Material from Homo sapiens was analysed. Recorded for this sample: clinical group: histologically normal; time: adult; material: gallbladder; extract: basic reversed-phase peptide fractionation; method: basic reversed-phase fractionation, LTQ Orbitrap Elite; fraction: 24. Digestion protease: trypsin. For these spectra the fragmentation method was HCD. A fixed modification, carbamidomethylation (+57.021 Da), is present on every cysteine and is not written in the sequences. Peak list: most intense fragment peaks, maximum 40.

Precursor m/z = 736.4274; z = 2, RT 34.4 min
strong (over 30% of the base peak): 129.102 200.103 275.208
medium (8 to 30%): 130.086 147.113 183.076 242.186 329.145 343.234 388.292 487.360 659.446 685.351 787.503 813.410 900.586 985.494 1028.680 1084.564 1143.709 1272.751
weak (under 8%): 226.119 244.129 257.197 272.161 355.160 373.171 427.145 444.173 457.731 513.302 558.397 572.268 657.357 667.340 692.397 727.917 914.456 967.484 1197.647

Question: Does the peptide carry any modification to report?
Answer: None to report.

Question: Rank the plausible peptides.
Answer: {"AQEDKLQTAVLKK": 0.99}

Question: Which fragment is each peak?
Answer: 129.102 (y1-H2O), 130.086 (y1-NH3), 147.113 (y1), 183.076 (b2-NH3), 200.103 (b2), 242.186 (internal KL), 244.129 (internal DK), 257.197 (y2-H2O), 272.161 (internal TAV), 275.208 (y2), 329.145 (b3), 355.160 (internal EDK-H2O), 373.171 (internal EDK), 388.292 (y3), 427.145 (b4-NH3), 444.173 (b4), 457.731 (b8^2), 487.360 (y4), 558.397 (y5), 572.268 (b5), 657.357 (a6), 659.446 (y6), 667.340 (b6-H2O), 685.351 (b6), 692.397 (y12-NH3^2), 727.917 (precursor-NH3^2), 787.503 (y7), 813.410 (b7), 900.586 (y8), 914.456 (b8), 967.484 (b9-H2O), 985.494 (b9), 1028.680 (y9), 1084.564 (b10), 1143.709 (y10), 1197.647 (b11), 1272.751 (y11)

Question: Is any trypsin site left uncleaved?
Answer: Number missed: 2, directly after K5 and K12.

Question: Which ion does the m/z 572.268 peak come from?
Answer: The ion b5 accounts for m/z 572.268: the first 5 residues (AQEDK), charge 1+.

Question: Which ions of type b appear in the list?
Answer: b2, b3, b4, b5, b6, b7, b8, b9, b10 and b11.